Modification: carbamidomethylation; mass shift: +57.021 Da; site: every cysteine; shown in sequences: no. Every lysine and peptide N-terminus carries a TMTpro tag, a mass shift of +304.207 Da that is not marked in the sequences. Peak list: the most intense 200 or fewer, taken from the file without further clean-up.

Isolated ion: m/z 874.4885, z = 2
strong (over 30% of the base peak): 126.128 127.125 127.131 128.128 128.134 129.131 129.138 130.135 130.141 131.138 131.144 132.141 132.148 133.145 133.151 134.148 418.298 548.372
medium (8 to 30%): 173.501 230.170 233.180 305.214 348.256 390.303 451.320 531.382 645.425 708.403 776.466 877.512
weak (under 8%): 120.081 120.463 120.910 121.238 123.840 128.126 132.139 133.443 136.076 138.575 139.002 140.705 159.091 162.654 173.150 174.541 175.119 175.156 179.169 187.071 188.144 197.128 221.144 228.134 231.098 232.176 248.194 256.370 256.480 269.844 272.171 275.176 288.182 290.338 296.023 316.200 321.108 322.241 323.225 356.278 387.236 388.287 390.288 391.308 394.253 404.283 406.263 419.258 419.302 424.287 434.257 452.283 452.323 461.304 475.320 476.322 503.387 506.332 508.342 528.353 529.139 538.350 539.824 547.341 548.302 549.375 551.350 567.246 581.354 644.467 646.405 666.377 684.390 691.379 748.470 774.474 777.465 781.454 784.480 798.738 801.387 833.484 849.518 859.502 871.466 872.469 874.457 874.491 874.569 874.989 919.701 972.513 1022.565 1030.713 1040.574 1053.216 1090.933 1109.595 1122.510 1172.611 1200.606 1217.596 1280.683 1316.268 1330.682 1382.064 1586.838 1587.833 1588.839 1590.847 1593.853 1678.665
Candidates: {"LINMTYCPK": "99%"}
Chemical formula: C66[13C]14H132N14[15N]4O20S2
Mass error: -1.9 ppm
Intensity explained: 81%
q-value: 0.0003
Taxon: Rattus norvegicus
Residues the ladder does not order: none
Peaks accounted for: y(1) at 451.32, y(2) at 548.37, y(3) at 708.40, y(4) at 871.47, y(5) at 972.51, y(7) at 1217.60, y(8) at 1330.68, b(1) at 418.30, b(2) at 531.38, b(3) at 645.43, b(4) at 776.47, b(5) at 877.51, b(6) at 1040.57, b(7) at 1200.61, y(3)-NH3 at 691.38, b(5)-H2O at 859.50, b(6)-H2O at 1022.57, a(1) at 390.30, a(2) at 503.39, a(4) at 748.47, a(5) at 849.52, a(7) at 1172.61, prec^2+ at 874.49, internal IN at 228.13, imm Y at 136.08, whole tag at 305.21, reporter ion at 126.13, reporter ion at 127.13, reporter ion at 127.13, reporter ion at 128.13, reporter ion at 128.13, reporter ion at 128.13, reporter ion at 129.13, reporter ion at 129.14, reporter ion at 130.14, reporter ion at 130.14, reporter ion at 131.14, reporter ion at 131.14, reporter ion at 132.14, reporter ion at 132.14, reporter ion at 132.15, reporter ion at 133.15, reporter ion at 133.15, reporter ion at 134.15, a(1) 13C at 391.31, b(1) 13C at 419.30, y(1) 13C at 452.32, y(2) 13C at 549.38, b(4) 13C at 777.47, y(4) 13C at 872.47, prec^2+ 13C at 874.99

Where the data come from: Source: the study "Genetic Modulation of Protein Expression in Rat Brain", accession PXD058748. Sampled organism(s): Rattus norvegicus. The sample: material: whole brain. Digestion enzyme: trypsin. Mass spectrometer Orbitrap Fusion, fragmentation HCD.